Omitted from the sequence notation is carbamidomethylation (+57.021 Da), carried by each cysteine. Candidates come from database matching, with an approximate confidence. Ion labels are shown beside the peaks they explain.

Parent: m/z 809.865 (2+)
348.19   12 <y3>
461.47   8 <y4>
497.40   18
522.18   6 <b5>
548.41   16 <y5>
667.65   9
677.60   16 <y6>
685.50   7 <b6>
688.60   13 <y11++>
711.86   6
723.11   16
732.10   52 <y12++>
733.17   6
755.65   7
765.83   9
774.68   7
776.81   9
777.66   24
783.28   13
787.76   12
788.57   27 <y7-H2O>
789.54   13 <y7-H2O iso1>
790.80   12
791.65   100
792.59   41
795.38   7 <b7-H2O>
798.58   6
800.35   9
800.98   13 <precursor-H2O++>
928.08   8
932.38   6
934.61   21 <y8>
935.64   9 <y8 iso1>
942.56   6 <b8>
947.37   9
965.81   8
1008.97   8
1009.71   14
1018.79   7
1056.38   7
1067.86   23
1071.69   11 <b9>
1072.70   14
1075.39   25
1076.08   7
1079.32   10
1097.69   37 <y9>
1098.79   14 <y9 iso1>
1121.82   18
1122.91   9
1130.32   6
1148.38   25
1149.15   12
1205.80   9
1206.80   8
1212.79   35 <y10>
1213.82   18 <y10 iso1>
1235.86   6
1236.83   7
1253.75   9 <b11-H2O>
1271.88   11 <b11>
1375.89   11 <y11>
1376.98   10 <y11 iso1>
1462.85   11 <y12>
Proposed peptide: GVSYDYQEESLSNK
Est. probability: 0.99
Chemical formula: C69H103N17O28; Calculated monoisotopic mass: 1617.7158 Da; Backbone bonds with an ion: 9 of 13; Precursor neutral mass: 1617.715 Da; Order taken from the database: G1-V2, Q7-E8, S12-K14

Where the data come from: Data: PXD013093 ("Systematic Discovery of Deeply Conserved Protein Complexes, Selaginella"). The biological material was derived from Selaginella moellendorffii. Sample details: run type: fraction series; material: green tissue; extract: native protein extract, size exclusion chromatography; fraction: SEC fraction 30. For digestion, trypsin was used. Mass spectrometer used: Orbitrap Fusion Lumos. Low-resolution MS/MS; allow 0.5 m/z on fragment masses.